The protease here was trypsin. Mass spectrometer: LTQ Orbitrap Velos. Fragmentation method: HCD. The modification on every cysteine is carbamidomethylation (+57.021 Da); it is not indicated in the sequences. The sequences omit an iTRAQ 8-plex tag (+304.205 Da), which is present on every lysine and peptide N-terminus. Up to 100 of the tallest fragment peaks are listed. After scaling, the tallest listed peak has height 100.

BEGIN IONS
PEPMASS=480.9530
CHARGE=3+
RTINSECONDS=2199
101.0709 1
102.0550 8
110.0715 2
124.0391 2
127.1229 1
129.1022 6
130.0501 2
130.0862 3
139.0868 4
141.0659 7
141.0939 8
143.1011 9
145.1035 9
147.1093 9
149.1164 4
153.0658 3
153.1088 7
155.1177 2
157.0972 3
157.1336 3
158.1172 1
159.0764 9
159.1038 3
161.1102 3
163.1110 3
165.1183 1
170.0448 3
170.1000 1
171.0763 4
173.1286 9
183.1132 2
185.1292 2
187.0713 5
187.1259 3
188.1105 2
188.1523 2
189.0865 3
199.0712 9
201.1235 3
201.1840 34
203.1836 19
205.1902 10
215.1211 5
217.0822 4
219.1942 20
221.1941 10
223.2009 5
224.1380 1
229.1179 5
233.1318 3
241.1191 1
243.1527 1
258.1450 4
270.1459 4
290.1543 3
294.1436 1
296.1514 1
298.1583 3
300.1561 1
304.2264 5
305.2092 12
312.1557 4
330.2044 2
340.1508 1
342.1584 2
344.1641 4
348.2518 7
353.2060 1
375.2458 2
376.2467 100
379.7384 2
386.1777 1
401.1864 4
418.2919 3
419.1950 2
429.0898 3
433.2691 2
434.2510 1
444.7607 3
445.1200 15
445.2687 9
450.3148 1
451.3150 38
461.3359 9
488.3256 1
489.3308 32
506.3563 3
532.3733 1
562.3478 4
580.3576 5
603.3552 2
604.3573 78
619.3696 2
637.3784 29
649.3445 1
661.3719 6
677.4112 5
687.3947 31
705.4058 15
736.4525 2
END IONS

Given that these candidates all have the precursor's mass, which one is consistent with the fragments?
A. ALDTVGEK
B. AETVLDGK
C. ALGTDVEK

ALDTVGEK, choice A. Matched b and y ion counts: 8 for A, 4 for B and 4 for C.

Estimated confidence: 0.99
Labelled peaks: immonium E = 102.0550, int. VG-CO = 129.1022, int. VG = 157.0972, int. GE-CO = 159.0764, int. TV-CO = 173.1286, int. TV-H2O = 183.1132, int. GE = 187.0713, int. DT-CO = 189.0865, int. DT-H2O = 199.0712, int. TV = 201.1235, int. DT = 217.0822, int. LD = 229.1179, int. TVG = 258.1450, cleaved tag = 305.2092, a1 = 348.2518, b1 = 376.2467, y1 = 451.3150, a2 = 461.3359, b2 = 489.3308, y2-H2O = 562.3478, y2 = 580.3576, b3 = 604.3573, y3-H2O = 619.3696, y3 = 637.3784, a4 = 677.4112, b4-H2O = 687.3947, b4 = 705.4058, y4 = 736.4525